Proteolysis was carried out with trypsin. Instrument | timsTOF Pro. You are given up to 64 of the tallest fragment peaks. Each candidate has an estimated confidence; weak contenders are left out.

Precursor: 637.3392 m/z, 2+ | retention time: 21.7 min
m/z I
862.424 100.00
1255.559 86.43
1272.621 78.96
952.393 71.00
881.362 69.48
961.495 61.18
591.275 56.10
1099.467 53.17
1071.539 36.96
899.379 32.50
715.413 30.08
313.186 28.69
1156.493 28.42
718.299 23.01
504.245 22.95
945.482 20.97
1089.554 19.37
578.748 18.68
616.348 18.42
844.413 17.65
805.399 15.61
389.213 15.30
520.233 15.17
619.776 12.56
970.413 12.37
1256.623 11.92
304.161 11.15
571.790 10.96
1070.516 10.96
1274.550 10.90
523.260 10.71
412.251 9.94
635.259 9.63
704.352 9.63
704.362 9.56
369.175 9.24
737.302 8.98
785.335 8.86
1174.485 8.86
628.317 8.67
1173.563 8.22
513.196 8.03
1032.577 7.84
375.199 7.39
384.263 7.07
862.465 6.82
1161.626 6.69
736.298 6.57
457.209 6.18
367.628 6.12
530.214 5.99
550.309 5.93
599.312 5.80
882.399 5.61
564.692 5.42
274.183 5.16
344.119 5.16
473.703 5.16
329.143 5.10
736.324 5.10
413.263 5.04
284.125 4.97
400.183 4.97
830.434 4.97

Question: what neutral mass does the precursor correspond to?
The value is 1272.664 Da, the product of (m/z − 1.00728) and 2.

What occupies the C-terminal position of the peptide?
K = lysine.

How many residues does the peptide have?
13 residues long.

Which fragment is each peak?
504.245 (y5), 591.275 (y6), 704.362 (y7), 805.399 (y8), 862.424 (y9), 961.495 (y10), 1089.554 (y11), 313.186 (b3), 412.251 (b4), 844.413 (y9-H2O), 1071.539 (y11-H2O), 571.790 (y12-H2O 2+), 384.263 (a4)

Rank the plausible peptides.
1. IAQVGTISANGDK, probability 0.99

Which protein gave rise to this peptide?
Chaperonin GroEL (groEL, B8H163), residues 144 to 156.

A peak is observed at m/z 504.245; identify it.
What appears at m/z 504.245 is y5, namely the last 5 residues (ANGDK), charge 1+.

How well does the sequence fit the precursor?
The m/z should be 637.3410 in theory, so the error is -2.8 ppm.

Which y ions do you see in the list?
y5, y6, y7, y8, y9, y10 and y11.